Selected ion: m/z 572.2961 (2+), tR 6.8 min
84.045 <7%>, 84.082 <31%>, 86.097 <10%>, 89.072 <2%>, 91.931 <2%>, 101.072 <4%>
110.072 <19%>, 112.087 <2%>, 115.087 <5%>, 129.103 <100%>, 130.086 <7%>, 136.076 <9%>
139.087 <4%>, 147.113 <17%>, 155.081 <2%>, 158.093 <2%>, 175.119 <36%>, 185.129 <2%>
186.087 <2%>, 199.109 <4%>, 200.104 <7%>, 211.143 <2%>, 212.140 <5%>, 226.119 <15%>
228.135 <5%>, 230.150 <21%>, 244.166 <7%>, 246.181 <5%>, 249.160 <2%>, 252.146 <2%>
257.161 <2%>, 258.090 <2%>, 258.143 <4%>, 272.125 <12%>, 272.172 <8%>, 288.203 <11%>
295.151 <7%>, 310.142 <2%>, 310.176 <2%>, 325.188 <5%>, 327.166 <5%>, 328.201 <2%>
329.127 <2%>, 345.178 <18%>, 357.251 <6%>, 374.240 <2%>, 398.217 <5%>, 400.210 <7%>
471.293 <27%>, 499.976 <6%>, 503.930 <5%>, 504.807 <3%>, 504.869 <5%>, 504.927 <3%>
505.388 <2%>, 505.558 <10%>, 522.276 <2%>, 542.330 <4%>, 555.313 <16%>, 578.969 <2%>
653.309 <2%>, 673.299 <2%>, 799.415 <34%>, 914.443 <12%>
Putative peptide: TKDPC[Carbamidomethyl]VPQAK [highly likely, 90%]
Modifications: carbamidomethylation on C5; Monoisotopic mass: 1142.5754 Da; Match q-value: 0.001; Protein: Small proline-rich protein 4 (Sprr4, Q8CGN8); Residues: 40-49; Measured neutral mass: 1142.578 Da
Peaks accounted for: y1 (147.113); y5 (542.330); y7 (799.415); y7++ (400.210); y8 (914.443); b2 (230.150); b3 (345.178); y1-H2O (129.103); y1-NH3 (130.086); y3-H2O (328.201); b2-H2O (212.140); b3-H2O (327.166); int. VPQ (325.188); int. PC[Carbamidomethyl]VPQA (653.309); imm(Q-NH3) (84.045); imm(K-NH3) (84.082); imm(Q) (101.072)

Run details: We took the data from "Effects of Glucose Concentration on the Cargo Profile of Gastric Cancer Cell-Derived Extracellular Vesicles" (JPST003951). The sample analysed here came from Mus musculus. The sample: strain: GAN-KP gastric cancer cells; material: extracellular vesicles from conditioned medium. Enzyme: trypsin. MS instrument: Q Exactive.